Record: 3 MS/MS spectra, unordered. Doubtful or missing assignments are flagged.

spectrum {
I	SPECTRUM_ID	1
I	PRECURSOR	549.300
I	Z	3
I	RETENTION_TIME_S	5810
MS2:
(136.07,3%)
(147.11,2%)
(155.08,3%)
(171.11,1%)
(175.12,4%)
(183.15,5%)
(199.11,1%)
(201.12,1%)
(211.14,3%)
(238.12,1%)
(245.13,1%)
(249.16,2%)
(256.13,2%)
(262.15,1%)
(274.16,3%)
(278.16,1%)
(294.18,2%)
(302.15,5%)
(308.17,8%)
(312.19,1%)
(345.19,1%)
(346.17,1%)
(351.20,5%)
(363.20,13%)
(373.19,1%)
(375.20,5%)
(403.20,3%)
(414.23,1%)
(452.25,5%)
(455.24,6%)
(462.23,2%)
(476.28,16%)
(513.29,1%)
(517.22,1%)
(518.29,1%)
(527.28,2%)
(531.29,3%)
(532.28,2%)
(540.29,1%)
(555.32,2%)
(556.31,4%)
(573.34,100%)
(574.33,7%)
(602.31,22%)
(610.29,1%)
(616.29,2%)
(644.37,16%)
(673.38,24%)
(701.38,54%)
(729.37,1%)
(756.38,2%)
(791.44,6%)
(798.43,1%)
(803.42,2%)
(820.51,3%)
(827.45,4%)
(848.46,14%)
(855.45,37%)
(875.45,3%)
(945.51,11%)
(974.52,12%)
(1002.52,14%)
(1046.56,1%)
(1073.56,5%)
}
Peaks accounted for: 155.08 = internal PG, 171.11 = b1+, 175.12 = y1+, 183.15 = internal PL-CO, 211.14 = internal PL, 245.13 = y2-NH3+, 262.15 = y2+, 278.16 = y5-H2O++, 294.18 = internal PLT-H2O, 302.15 = internal PGF, 308.17 = b2+, 312.19 = internal PLT, 346.17 = y3-NH3+, 363.20 = y3+, 373.19 = internal PGFA, 455.24 = b3+, 476.28 = y4+, 555.32 = y5-H2O+, 556.31 = y5-NH3+, 573.34 = y5+, 602.31 = b4+, 644.37 = y6+, 673.38 = a5+, 701.38 = b5+, 791.44 = y7+, 798.43 = b6+, 848.46 = y8+, 855.45 = b7+, 945.51 = y9+, 974.52 = a8+, 1002.52 = b8+, 1073.56 = b9+
Assignment: (cam)-LHFFVPGFAPLTSR
Match probability: 0.75
Other candidates: LH(cam)FFVPGFAPLTSR (0.10)

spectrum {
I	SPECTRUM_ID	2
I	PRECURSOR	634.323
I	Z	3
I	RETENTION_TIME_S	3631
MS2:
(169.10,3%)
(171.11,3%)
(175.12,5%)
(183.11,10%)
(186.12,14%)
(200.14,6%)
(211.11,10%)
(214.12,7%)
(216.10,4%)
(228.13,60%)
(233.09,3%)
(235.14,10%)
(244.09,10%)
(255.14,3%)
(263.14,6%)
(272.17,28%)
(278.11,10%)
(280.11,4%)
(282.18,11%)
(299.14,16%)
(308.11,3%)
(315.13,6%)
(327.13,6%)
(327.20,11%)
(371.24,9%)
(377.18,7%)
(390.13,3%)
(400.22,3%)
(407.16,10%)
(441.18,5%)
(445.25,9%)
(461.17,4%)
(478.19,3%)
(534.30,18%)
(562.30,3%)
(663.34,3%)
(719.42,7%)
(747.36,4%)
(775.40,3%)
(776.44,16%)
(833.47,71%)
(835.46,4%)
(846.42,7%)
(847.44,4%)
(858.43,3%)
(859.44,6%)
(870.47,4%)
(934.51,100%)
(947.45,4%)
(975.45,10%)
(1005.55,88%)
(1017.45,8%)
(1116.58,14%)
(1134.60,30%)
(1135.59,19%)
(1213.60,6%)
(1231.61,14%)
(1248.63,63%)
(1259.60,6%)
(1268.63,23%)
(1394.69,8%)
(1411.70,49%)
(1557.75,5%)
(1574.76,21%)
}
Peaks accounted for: 175.12 = y1+, 186.12 = y3++, 200.14 = a2+, 211.11 = b2-NH3+, 214.12 = internal NV, 216.10 = internal TGG, 228.13 = b2+, 235.14 = internal VY-CO, 244.09 = internal NE, 255.14 = y2-NH3+, 263.14 = internal VY, 272.17 = y2+, 278.11 = internal YN, 299.14 = internal YY-CO, 315.13 = internal NEA, 327.13 = internal YY, 327.20 = b3+, 371.24 = y3+, 377.18 = internal NVY, 407.16 = internal YNE, 441.18 = internal YYN, 478.19 = internal YNEA, 534.30 = y4+, 719.42 = y5+, 776.44 = y6+, 833.47 = y7+, 934.51 = y8+, 1005.55 = y9+, 1116.58 = y10-H2O+, 1134.60 = y10+, 1231.61 = y11-NH3+, 1248.63 = y11+, 1411.70 = y12+, 1574.76 = y13+
Assignment: INVYYNEATGGK(cam)YVPR
Match probability: 0.90

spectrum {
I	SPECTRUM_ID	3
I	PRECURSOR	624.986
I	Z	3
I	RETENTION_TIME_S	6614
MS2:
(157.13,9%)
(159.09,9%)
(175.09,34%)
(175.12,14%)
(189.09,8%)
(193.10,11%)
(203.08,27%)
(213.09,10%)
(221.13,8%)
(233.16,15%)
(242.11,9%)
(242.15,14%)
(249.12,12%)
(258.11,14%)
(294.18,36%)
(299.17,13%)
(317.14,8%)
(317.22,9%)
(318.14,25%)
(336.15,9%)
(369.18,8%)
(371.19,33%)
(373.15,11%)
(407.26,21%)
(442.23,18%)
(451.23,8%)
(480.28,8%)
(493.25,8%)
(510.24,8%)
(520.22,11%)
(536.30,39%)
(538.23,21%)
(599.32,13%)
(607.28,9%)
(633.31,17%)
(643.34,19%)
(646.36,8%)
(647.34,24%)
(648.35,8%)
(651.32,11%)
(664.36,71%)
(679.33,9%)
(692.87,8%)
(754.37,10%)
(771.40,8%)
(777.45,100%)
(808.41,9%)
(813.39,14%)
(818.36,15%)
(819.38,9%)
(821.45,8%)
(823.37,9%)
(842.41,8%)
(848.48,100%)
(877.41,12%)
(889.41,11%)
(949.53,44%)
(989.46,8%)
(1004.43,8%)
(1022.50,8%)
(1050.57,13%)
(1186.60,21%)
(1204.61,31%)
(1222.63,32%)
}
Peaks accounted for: 175.09 = a2+, 189.09 = internal ST, 203.08 = b2+, 221.13 = internal TF-CO, 242.15 = internal IQ, 249.12 = internal TF, 258.11 = internal QE, 294.18 = y2+, 318.14 = internal STF-H2O, 336.15 = internal STF, 371.19 = internal IQE, 373.15 = b4-H2O+, 407.26 = y3+, 442.23 = internal AIQE, 510.24 = a5+, 520.22 = b5-H2O+, 536.30 = y4+, 538.23 = b5+, 633.31 = b6-H2O+, 646.36 = y5-H2O+, 647.34 = y5-NH3+, 651.32 = b6+, 664.36 = y5+, 777.45 = y6+, 823.37 = b8+, 848.48 = y7+, 949.53 = y8+, 1050.57 = y9+, 1204.61 = y11-H2O+, 1222.63 = y11+
Assignment: MASTFIGN(deam)TTAIQELFK
Match probability: 0.95

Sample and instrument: The protein sample was treated with trypsin for digestion. MS/MS acquired on Orbitrap Fusion Lumos.